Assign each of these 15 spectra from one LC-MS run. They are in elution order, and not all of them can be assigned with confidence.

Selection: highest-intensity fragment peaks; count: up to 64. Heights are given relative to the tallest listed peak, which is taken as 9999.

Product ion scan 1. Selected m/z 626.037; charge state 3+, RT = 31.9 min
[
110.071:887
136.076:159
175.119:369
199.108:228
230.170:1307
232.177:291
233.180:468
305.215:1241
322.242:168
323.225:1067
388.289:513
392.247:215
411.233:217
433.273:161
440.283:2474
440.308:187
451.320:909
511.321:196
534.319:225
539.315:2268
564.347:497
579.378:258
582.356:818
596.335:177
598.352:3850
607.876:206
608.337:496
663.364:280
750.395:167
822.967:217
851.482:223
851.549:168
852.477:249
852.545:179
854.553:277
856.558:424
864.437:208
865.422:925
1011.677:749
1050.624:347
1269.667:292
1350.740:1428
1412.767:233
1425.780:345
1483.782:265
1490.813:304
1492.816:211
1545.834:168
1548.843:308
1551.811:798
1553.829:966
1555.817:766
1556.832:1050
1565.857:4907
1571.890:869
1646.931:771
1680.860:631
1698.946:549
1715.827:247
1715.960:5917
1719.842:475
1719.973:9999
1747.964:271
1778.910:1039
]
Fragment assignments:
ion	m/z
tag ion	305.215
b6+	865.422
y1+	451.320
y3+	1011.677
b8+	1425.780
b4+	663.364
y2+	579.378
b3+	534.319
b1+	392.247
b5+	750.395
Sequences that fit:
  [TMTpro]-SAAESN[Deamidated]K[TMTpro]QK[TMTpro], probability 90%
Intensity explained: 9%
Protein: Breast carcinoma-amplified sequence 1 homolog (Bcas1, Q3ZB98)
Species: Rattus norvegicus

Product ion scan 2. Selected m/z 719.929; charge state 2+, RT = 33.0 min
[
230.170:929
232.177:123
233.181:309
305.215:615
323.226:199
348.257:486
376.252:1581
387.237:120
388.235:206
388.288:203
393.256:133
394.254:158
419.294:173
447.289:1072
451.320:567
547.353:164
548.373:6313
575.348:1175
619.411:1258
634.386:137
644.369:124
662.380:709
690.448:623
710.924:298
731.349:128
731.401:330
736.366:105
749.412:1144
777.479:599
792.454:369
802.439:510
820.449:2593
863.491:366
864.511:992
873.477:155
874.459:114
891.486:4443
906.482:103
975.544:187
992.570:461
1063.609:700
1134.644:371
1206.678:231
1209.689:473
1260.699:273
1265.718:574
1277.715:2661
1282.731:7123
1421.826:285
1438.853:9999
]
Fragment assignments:
ion	m/z
p+	1438.853
y2+	548.373
b7+	891.486
b6+	820.449
b1+	376.252
y3+	619.411
b3+	575.348
b5+	749.412
b2+	447.289
y6+	864.511
b4+	662.380
y8+	1063.609
y4+	690.448
tag ion	305.215
y5+	777.479
y1+	451.320
b6-H2O+	802.439
a1+	348.257
y7+	992.570
a6+	792.454
a7+	863.491
b5-H2O+	731.401
p-H2O++	710.924
y7-NH3+	975.544
a2+	419.294
a3+	547.353
b7-H2O+	873.477
a4+	634.386
b4-H2O+	644.369
b7-NH3+	874.459
Sequences that fit:
  [TMTpro]-AAQSSAAPK[TMTpro], probability 99%
Intensity explained: 72%

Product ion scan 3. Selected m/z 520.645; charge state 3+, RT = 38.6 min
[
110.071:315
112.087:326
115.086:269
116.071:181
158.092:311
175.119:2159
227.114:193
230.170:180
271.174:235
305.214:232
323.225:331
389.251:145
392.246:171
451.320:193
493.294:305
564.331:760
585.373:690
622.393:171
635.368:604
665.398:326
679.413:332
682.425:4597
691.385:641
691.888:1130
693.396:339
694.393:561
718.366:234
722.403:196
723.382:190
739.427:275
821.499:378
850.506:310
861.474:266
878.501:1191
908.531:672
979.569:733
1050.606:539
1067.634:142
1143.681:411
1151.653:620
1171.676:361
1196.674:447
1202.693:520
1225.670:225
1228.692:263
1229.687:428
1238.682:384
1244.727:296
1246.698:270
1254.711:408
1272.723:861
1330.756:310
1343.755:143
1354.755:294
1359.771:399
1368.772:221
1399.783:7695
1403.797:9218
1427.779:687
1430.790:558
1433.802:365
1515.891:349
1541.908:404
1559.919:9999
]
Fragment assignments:
ion	m/z
p+	1559.919
y6+	682.425
y1+	175.119
b6+	878.501
b10+	1272.723
b3+	564.331
y9-NH3+	979.569
y5+	585.373
y8-NH3+	908.531
y11-NH3+	1151.653
b4+	635.368
y10-NH3+	1050.606
a9+	1143.681
b10-H2O+	1254.711
y7-NH3+	821.499
b9+	1171.676
immonium R-NH3	112.087
y6-NH3+	665.398
y1-NH3+	158.092
a6+	850.506
b2+	493.294
a10+	1244.727
b6-NH3+	861.474
y2-NH3+	271.174
tag ion	305.214
b11-NH3+	1368.772
b5+	722.403
b1+	392.246
y3+	389.251
y10+	1067.634
Sequences that fit:
  [TMTpro]-STAASRPPVTLR, probability 99%
Intensity explained: 50%

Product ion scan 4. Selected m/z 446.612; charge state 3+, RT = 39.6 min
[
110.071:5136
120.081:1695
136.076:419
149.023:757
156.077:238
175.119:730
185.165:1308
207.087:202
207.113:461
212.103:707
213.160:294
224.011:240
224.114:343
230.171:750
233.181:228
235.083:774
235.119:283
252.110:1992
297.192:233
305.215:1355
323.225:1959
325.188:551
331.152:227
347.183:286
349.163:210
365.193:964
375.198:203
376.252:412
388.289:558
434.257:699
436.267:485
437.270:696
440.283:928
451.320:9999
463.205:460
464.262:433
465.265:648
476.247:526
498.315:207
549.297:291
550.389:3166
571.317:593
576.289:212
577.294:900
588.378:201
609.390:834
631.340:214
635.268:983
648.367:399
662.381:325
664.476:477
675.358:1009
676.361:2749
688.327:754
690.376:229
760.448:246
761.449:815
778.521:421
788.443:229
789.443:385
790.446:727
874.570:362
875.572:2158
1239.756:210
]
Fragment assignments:
ion	m/z
y1+	451.320
immonium H	110.071
y2+	550.389
tag ion	305.215
a2+	185.165
b6+	675.358
int LNH	365.193
int PNI	325.188
a4+	436.267
int NHPN	463.205
b4+	464.262
y5+	874.570
b2+	213.160
a7+	760.448
b7+	788.443
int NHP	349.163
Sequences that fit:
  VLNHPNIVK[TMTpro], probability 98%
Intensity explained: 46%
Protein: Serine/threonine-protein kinase MARK2 (Mark2, O08679)
Species: Rattus norvegicus

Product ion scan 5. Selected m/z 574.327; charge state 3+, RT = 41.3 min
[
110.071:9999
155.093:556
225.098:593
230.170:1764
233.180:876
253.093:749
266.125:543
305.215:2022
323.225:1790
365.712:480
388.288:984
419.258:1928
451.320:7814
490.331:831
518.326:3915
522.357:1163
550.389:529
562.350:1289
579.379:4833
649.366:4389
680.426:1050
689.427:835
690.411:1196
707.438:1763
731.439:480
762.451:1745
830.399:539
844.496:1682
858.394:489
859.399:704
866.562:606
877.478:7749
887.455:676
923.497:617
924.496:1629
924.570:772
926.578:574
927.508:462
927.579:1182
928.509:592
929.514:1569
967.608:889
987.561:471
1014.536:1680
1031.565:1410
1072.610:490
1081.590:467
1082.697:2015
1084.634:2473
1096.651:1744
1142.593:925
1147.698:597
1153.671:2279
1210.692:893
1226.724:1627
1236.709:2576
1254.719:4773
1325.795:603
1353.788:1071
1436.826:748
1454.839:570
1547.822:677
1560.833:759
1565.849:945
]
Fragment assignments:
ion	m/z
immonium H	110.071
y1+	451.320
b5+	877.478
y2+	579.379
b3+	649.366
b2+	518.326
tag ion	305.215
b1+	419.258
y3+	707.438
b4+	762.451
y4+	844.496
b6+	1014.536
y2-NH3+	562.350
y3-NH3+	690.411
b7+	1142.593
y3-H2O+	689.427
a2+	490.331
int DH	253.093
int DH-CO	225.098
int HQ	266.125
y6+	1072.610
Sequences that fit:
  [TMTpro]-NVMIDHQQK[TMTpro], probability 99%
Intensity explained: 54%
Protein: Casein kinase II subunit alpha (Csnk2a2, F7FH41)
Species: Rattus norvegicus

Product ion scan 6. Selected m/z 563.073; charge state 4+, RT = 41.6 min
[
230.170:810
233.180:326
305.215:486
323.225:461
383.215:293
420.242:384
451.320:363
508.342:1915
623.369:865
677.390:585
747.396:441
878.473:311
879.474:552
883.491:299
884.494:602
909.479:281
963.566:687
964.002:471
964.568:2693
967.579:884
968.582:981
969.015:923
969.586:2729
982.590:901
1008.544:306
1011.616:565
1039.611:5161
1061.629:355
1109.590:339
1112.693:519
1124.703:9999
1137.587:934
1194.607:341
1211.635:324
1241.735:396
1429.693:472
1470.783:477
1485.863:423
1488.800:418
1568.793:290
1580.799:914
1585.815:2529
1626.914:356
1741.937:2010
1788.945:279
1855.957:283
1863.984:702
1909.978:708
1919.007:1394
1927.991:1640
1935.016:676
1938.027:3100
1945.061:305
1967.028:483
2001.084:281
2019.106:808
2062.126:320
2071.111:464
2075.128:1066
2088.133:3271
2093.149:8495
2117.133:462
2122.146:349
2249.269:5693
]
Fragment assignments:
ion	m/z
p+	2249.269
b10+	1741.937
y2+	508.342
b7+	1137.587
y3+	623.369
b3+	677.390
y5+	1112.693
tag ion	305.215
b4-NH3+	747.396
y8+	1485.863
y6+	1241.735
y1+	451.320
b9+	1626.914
b8+	1194.607
a7+	1109.590
b6+	1008.544
Sequences that fit:
  [TMTpro]-RSESPFEGK[TMTpro]N[Deamidated]GK[TMTpro], probability 90%
Intensity explained: 21%
Protein: Microtubule-associated protein 1B (Map1b, P15205)
Species: Rattus norvegicus

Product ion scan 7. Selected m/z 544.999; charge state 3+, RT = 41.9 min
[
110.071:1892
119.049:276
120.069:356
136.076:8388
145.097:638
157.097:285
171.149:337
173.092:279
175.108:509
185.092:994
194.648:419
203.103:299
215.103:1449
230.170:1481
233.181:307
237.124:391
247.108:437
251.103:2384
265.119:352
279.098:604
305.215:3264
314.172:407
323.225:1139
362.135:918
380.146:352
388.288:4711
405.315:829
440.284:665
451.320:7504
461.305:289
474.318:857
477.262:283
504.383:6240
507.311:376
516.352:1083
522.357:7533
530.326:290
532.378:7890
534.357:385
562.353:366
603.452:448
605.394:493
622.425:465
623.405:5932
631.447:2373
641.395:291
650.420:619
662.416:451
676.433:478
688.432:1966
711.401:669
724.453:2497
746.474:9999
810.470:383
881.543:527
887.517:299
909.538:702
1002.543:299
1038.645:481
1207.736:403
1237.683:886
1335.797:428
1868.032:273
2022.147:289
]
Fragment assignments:
ion	m/z
b4+	746.474
immonium Y	136.076
b2+	532.378
y2+	522.357
y1+	451.320
a2+	504.383
y3+	623.405
tag ion	305.215
y4+	724.453
int DY-CO	251.103
b3+	631.447
int VD	215.103
int TT-H2O	185.092
int DYT-H2O	362.135
a1+	405.315
b5+	909.538
int TA-CO	145.097
int DY	279.098
a5+	881.543
int TT-CO	175.108
y3-H2O+	605.394
a3+	603.452
int YT-H2O	247.108
int VVD	314.172
int YT-CO	237.124
int YT	265.119
int DYT	380.146
int TT	203.103
y5+	887.517
y6+	1002.543
int TA	173.092
Sequences that fit:
  K[TMTpro]VVDYTTAK[TMTpro], probability 95%
Intensity explained: 76%

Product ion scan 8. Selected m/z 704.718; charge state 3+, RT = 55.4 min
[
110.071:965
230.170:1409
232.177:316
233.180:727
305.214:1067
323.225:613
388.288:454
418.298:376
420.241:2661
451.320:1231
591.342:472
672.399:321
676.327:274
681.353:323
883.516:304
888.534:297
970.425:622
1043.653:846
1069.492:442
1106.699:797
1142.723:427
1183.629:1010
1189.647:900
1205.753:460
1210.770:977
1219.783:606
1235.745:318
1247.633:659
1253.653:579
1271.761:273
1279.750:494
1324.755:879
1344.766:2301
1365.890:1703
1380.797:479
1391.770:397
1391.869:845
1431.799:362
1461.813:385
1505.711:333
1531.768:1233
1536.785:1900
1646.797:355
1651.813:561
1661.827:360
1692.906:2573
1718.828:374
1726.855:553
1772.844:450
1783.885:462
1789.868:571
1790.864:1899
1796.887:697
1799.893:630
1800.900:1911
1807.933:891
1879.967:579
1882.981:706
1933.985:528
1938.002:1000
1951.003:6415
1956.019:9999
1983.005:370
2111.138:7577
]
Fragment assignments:
ion	m/z
b1+	420.241
y9+	1692.906
y1+	451.320
tag ion	305.214
y3+	1043.653
b6+	970.425
b7+	1069.492
y4+	1142.723
y6+	1431.799
b9+	1661.827
b4+	681.353
y5+	1271.761
Sequences that fit:
  [TMTpro]-N[Deamidated]GGFC[Carbamidomethyl]EVC[Carbamidomethyl]K[TMTpro]K[TMTpro], probability 85%
Intensity explained: 16%
Protein: Prosaposin (Psap, P10960)
Species: Rattus norvegicus

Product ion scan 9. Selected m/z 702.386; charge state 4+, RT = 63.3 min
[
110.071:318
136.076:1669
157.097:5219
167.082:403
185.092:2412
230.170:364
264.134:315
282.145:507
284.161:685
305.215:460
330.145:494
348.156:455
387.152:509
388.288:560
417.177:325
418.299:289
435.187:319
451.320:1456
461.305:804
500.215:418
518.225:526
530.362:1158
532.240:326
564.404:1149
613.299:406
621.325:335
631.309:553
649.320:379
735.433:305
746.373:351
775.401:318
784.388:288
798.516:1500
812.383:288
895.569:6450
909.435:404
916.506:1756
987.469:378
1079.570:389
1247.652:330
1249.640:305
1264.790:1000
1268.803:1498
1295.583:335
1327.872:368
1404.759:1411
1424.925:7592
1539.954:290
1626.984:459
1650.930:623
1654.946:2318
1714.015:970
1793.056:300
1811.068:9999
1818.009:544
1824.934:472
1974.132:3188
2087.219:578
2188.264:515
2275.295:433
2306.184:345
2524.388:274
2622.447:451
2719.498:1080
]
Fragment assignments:
ion	m/z
y11+	1811.068
y7+	1424.925
y5+	895.569
a2+	157.097
y12+	1974.132
b2+	185.092
int PSSDPK[TMTpro]	916.506
immonium Y	136.076
y4+	798.516
y1+	451.320
int PK[TMTpro]	530.362
y2+	564.404
y19+	2719.498
y10+	1714.015
y13+	2087.219
y14+	2188.264
int PSSD	387.152
b3+	282.145
int PSY-H2O	330.145
tag ion	305.215
y9+	1626.984
int PSY	348.156
y18+	2622.447
y15+	2275.295
b2-H2O+	167.082
int PSYSTL	649.320
y6+	1327.872
b5+	532.240
int PSYS	435.187
immonium H	110.071
b3-H2O+	264.134
y11-H2O+	1793.056
y8+	1539.954
Sequences that fit:
  SPPSYSTLYPSSDPK[TMTpro]PPHLK[TMTpro], probability 99%
Intensity explained: 75%
Protein: Synaptopodin (Synpo, Q9Z327)
Species: Rattus norvegicus

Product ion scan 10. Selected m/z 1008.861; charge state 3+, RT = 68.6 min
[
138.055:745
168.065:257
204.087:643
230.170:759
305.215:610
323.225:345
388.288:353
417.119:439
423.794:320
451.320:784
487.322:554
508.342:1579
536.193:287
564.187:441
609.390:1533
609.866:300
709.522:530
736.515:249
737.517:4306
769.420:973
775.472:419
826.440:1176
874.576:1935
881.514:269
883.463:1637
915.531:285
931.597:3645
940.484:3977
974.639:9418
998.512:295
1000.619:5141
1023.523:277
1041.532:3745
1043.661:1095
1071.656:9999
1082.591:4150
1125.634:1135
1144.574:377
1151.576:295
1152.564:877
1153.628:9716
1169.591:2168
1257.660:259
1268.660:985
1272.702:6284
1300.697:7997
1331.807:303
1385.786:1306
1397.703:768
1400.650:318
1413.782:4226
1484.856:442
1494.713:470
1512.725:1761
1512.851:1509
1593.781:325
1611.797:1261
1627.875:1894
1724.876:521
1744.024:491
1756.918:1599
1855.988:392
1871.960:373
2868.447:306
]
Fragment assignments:
ion	m/z
b5+	1153.628
b6+	1300.697
a6+	1272.702
b1+	737.517
b7+	1413.782
b4+	1082.591
y7+	940.484
y8+	1041.532
b3+	931.597
y9+	1169.591
b2+	874.576
b9+	1627.875
y12+	1512.725
y6+	883.463
b10+	1756.918
y2+	508.342
y3+	609.390
b8+	1512.851
a7+	1385.786
y13+	1611.797
y5+	826.440
a5+	1125.634
y10+	1268.660
y4+	769.420
y9-NH3+	1152.564
y1+	451.320
y11+	1397.703
tag ion	305.215
a1+	709.522
y14+	1724.876
y12-H2O+	1494.713
a8+	1484.856
int HGC[Trioxidation]A	417.119
b11+	1855.988
y15+	1871.960
y13-H2O+	1593.781
y9-H2O+	1151.576
y8-H2O+	1023.523
Sequences that fit:
  [TMTpro]-K[TMTpro]HGC[Trioxidation]AFLVDEVQTGGGC[Carbamidomethyl]TGK[TMTpro], probability 90%
Intensity explained: 69%
Protein: 4-aminobutyrate aminotransferase, mitochondrial (Abat, P50554)
Species: Rattus norvegicus

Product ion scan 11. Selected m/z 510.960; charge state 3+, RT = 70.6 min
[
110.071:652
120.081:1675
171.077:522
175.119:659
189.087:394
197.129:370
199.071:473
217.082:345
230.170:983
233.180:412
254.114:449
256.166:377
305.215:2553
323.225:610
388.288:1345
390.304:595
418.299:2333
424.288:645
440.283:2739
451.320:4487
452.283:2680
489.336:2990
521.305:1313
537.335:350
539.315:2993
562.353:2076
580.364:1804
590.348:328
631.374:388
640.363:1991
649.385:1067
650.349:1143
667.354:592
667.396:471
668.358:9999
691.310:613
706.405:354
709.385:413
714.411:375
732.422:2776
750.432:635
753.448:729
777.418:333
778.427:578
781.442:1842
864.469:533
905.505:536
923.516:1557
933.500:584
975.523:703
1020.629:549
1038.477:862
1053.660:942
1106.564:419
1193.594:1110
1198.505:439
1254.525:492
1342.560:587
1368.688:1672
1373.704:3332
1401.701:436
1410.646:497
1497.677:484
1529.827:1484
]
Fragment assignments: none made
Sequences that fit: no confident match

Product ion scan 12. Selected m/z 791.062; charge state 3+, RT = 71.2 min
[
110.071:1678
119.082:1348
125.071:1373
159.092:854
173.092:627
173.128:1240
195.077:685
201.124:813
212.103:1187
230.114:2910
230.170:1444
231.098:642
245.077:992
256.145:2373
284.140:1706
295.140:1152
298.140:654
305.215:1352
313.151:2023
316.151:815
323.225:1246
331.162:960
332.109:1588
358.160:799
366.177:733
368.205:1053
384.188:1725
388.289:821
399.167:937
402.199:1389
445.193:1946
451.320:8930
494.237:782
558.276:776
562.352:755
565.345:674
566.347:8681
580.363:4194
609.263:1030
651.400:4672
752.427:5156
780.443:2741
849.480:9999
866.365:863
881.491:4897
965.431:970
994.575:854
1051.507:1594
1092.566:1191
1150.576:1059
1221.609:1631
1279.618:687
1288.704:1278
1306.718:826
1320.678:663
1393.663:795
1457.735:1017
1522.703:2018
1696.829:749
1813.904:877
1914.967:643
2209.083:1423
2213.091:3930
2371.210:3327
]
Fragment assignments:
ion	m/z
y4+	849.480
y1+	451.320
y2+	566.347
y3+	752.427
int PW-CO	256.145
b14+	1522.703
b4+	445.193
int PW	284.140
immonium H	110.071
y8+	1221.609
b9+	1051.507
int SDE	332.109
tag ion	305.215
a2+	173.128
y7+	1092.566
b10+	1150.576
y3-NH3++	368.205
y10+	1457.735
int DE	245.077
int PWD	399.167
y13+	1813.904
immonium W	159.092
b3+	316.151
b2+	201.124
int DEL	358.160
b13+	1393.663
int VQEH	494.237
b5+	558.276
y12-H2O+	1696.829
int EHV	366.177
b11+	1279.618
y9+	1320.678
b3-H2O+	298.140
Sequences that fit:
  LSDELVQEHVEGGEPWDK[TMTpro], probability 99%
Intensity explained: 56%
Protein: Acetylserotonin O-methyltransferase-like (Asmtl, A0A8I6AKB0)
Species: Rattus norvegicus

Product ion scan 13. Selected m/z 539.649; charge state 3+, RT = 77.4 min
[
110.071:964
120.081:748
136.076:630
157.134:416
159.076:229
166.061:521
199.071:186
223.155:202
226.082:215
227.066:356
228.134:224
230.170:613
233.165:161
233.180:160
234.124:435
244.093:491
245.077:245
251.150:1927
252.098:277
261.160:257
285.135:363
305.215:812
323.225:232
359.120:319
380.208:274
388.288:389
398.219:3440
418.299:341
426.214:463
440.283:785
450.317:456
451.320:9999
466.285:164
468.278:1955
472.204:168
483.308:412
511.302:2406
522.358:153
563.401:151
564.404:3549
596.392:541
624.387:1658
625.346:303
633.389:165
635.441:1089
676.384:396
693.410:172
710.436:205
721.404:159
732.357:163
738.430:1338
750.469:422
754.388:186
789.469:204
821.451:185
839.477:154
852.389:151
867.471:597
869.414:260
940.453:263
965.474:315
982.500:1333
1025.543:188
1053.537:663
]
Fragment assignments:
ion	m/z
y1+	451.320
y2+	564.404
b3+	398.219
b4+	511.302
b2+	251.150
b5+	624.387
b6+	738.430
b8+	982.500
y3+	635.441
immonium H	110.071
tag ion	305.215
immonium F	120.081
b9+	1053.537
b7+	867.471
a5+	596.392
int NE	244.093
y4+	750.469
a4+	483.308
int HF	285.135
int ED-H2O	227.066
int NED	359.120
b8-NH3+	965.474
b3-H2O+	380.208
int FL	261.160
int ED	245.077
int LN	228.134
int NE-H2O	226.082
a6+	710.436
a2+	223.155
a9+	1025.543
int LNED	472.204
int FL-CO	233.165
b6-NH3+	721.404
a7+	839.477
Sequences that fit:
  IHFLLNEDALK[TMTpro], probability 99%
Intensity explained: 77%

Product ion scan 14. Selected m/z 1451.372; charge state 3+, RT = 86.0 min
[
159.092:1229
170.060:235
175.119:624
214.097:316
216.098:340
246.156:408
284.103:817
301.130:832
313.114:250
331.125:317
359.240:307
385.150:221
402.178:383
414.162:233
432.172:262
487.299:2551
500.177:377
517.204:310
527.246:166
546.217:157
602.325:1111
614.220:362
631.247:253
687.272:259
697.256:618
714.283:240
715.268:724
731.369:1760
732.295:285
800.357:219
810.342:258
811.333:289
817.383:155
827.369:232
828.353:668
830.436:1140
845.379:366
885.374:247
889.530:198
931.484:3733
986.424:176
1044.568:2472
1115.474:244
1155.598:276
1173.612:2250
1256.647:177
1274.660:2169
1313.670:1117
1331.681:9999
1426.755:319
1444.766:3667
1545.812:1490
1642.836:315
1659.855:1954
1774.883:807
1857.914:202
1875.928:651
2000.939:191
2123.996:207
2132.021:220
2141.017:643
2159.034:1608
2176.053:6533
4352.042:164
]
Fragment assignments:
ion	m/z
b17+	2176.053
b17-NH3+	2159.034
y1+	175.119
y6+	811.333
Sequences that fit:
  [TMTpro]-FTRSLSMPDTSEDIPPPPQSVPPSPPPPSPTTYN[Deamidated]C[Carbamidomethyl]PR, probability 35%
  [TMTpro]-ALRFLAQAEGEEEEEGEEEGSLIEIEEEADLIQADR with an M+1 precursor, probability 15%
  [TMTpro]-FTRSLSMPDTSEDIPPPPQ[Deamidated]SVPPSPPPPSPTTYNC[Carbamidomethyl]PR, probability 15%
  [TMTpro]-FTRSLSMPDTSEDIPPPPQSVPPSPPPPSPTTYNC[Carbamidomethyl]PR with an M+1 precursor, probability 15%

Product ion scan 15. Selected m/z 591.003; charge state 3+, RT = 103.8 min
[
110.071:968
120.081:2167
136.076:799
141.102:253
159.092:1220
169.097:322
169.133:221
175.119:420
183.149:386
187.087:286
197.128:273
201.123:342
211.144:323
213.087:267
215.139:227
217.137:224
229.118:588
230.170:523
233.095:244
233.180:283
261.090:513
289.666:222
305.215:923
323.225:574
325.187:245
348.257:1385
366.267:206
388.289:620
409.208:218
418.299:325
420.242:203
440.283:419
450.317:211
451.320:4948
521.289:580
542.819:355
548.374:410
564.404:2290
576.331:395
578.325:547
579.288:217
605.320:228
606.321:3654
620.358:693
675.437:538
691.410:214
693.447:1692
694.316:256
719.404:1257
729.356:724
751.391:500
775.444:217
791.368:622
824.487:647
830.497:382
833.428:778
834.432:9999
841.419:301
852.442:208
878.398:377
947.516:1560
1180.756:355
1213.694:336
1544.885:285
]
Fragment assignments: none made
Sequences that fit: none found

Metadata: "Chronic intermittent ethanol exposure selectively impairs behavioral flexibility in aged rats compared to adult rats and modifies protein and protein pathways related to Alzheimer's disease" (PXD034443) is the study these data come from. organism=Rattus norvegicus. Protease used: trypsin. For these measurements the instrument was Q Exactive HF.